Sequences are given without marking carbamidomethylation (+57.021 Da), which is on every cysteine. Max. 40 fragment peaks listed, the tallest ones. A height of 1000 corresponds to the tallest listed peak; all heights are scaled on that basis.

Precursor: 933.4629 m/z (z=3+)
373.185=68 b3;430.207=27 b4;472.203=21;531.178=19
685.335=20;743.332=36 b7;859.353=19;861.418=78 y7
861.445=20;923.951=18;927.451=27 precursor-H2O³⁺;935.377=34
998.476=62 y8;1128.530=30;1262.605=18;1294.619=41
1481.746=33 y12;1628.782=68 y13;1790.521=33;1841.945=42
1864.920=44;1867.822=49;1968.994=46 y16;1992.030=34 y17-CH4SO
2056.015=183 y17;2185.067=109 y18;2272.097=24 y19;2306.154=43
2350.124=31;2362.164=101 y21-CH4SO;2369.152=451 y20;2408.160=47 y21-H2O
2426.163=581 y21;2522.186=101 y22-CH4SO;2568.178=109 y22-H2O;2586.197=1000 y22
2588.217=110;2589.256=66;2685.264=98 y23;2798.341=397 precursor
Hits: {"IVCGPSESQLVM(+15.99)LQLEHPAQFNER": "90%"}
Modified residues: oxidation on M12
Chemical formula: C120H192N34O39S2
Share of listed intensity explained: 85%
Cleavages seen: 12 of 23
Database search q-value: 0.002
Protein: Macrophage stimulating 1 (mst1, A0A8D0A2A7)
Neutral mass: 2797.367 Da

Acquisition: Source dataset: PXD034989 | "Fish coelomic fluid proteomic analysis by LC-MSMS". Protease for the digest: trypsin. Instrument used: timsTOF Pro.